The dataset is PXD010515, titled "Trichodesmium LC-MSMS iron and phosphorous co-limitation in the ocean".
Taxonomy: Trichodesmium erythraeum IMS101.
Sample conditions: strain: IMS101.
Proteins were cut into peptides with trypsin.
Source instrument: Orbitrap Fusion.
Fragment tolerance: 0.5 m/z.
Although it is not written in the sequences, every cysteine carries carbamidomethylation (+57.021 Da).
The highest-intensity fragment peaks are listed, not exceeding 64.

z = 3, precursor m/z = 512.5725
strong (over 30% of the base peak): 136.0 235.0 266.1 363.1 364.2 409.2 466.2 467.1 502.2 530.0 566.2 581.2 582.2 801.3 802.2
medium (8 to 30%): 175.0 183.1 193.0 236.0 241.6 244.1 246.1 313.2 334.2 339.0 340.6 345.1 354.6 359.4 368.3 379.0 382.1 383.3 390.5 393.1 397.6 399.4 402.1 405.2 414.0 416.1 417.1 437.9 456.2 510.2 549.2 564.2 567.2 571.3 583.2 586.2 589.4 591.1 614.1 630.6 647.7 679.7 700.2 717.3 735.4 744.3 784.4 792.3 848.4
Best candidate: FPHQPQGYDGYAR
Estimated confidence: 0.99
Calculated monoisotopic mass: 1534.6953 Da | Precursor mass error: +0.2 ppm | Bond coverage: 9 of 12 | Source protein: Tetratricopeptide TPR_2 (Tery_0626, Q118K6) | Protein's organism: Trichodesmium erythraeum | Neutral mass: 1534.696 Da
Fragment matches: y5 (581.2) | y4 (466.2) | y7 (801.3) | immonium Y (136.0) | y4 M+1 (467.1) | y3 (409.2) | b6-H2O (717.3) | b4 (510.2) | b10^2+ or y5-NH3 (564.2) | y1 (175.0) | b3 (382.1) | y2 (246.1) | y6 (744.3) | b7 (792.3) | b6 (735.4) | b6^2+ (368.3)